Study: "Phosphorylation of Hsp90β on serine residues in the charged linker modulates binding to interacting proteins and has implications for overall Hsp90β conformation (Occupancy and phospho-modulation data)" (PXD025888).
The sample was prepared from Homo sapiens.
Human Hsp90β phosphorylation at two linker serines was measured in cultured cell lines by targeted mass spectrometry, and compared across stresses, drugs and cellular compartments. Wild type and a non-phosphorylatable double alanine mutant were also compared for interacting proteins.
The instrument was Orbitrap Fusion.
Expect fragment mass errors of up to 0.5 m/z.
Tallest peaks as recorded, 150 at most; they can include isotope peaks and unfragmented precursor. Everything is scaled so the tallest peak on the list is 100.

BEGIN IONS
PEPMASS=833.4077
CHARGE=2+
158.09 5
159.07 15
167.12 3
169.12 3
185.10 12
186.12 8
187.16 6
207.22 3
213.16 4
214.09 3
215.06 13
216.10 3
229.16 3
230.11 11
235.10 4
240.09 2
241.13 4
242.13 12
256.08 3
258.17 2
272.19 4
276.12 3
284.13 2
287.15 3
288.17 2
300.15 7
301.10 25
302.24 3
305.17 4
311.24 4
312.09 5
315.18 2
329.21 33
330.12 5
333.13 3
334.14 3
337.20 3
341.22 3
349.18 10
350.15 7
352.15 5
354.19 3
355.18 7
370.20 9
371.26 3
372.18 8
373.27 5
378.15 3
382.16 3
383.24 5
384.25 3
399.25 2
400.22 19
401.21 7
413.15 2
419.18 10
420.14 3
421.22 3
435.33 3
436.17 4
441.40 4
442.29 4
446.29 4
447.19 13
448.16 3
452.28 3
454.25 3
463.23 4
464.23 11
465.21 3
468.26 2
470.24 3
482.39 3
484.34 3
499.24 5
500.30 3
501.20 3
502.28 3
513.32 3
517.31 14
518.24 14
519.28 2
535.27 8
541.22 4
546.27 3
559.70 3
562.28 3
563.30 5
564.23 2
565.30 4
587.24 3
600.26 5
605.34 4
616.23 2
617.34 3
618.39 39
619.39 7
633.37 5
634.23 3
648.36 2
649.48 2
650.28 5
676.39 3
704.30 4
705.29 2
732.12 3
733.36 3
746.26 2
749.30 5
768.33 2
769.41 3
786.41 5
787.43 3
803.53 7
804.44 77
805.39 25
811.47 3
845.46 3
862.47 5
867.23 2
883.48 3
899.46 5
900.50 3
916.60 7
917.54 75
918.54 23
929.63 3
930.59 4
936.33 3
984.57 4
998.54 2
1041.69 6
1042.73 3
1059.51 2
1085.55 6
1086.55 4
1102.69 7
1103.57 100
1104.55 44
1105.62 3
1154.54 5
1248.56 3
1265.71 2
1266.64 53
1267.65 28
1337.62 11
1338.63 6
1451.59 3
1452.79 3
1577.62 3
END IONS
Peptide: VDNAYWLWTFQGR[+10.0083]
Confidence: 0.99
Modified residues: a heavy SILAC label on R13
Molecular formula: C73[13C]6H106N16[15N]4O20
Intensity explained: 63%
Cleavages seen: 11 of 12
Protein's organism: Homo sapiens
Residues whose order the peaks leave open: V1-D2
Peaks accounted for: 159.07 -> immonium W, 167.12 -> y1-H2O, 185.10 -> y1, 215.06 -> b2, 242.13 -> y2, 301.10 -> a3, 311.24 -> b3-H2O, 312.09 -> b3-NH3, 329.21 -> b3, 370.20 -> y3, 371.26 -> y3 iso1, 372.18 -> a4, 382.16 -> b4-H2O, 383.24 -> b4-NH3, 400.22 -> b4, 401.21 -> b4 iso1, 499.24 -> y4-H2O, 517.31 -> y4, 535.27 -> a5, 546.27 -> b5-NH3, 563.30 -> b5, 564.23 -> b5 iso1, 618.39 -> y5, 619.39 -> y5 iso1, 749.30 -> b6, 786.41 -> y6-H2O, 804.44 -> y6, 805.39 -> y6 iso1, 845.46 -> b7-NH3, 862.47 -> b7, 899.46 -> y7-H2O, 917.54 -> y7, 918.54 -> y7 iso1, 1085.55 -> y8-H2O, 1103.57 -> y8, 1104.55 -> y8 iso1, 1266.64 -> y9, 1267.65 -> y9 iso1, 1337.62 -> y10, 1338.63 -> y10 iso1